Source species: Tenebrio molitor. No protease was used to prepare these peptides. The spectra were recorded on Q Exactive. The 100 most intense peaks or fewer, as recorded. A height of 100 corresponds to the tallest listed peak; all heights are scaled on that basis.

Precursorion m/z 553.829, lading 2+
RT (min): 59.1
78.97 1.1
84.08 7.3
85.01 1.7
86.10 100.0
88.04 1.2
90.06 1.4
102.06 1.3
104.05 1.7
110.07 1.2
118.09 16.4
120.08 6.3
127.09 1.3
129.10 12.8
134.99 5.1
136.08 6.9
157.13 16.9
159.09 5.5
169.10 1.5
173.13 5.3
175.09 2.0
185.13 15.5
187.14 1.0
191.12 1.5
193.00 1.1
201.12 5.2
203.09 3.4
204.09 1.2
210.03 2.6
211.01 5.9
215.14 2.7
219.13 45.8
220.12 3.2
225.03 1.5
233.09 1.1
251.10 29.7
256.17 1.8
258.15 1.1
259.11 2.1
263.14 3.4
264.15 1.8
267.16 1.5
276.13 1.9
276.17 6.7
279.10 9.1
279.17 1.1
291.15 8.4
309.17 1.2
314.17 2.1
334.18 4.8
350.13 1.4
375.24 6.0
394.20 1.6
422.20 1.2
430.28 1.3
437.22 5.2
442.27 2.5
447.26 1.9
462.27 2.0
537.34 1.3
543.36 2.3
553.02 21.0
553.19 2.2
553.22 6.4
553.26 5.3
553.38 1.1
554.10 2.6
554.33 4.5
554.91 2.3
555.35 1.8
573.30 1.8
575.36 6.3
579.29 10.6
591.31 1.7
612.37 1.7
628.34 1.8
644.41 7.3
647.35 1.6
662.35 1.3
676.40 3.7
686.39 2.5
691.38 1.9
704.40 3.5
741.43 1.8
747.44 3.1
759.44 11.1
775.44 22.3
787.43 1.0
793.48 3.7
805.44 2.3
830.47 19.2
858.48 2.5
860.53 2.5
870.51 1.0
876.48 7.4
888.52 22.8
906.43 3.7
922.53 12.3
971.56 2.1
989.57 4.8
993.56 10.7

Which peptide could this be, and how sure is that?
- IAEKLGYITV: 99%

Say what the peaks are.
84.08,imm K-17
86.10,imm L/I
102.06,imm E
118.09,y1
136.08,imm Y
157.13,a2
185.13,b2
187.14,int(IT-28)
201.12,y2-18
215.14,int(IT)
219.13,y2
258.15,int(EK)
314.17,b3
334.18,int(LGY)
442.27,b4
447.26,int(LGYI)
462.27,int(KLGY)
537.34,b5-18
612.37,b6
747.44,a7
775.44,b7
793.48,y7
860.53,a8
870.51,b8-18
888.52,b8
922.53,y8
971.56,b9-18
989.57,b9
993.56,y9

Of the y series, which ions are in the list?
y1, y2, y7, y8 and y9.

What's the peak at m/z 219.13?
m/z 219.13, ion y2, the last 2 residues (TV), charge 1+.

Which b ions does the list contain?
b2, b3, b4, b6, b7, b8 and b9.

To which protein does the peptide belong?
Ankyrin-3 (GEV33_008852, A0A8J6LBY9), residues 1581 to 1590.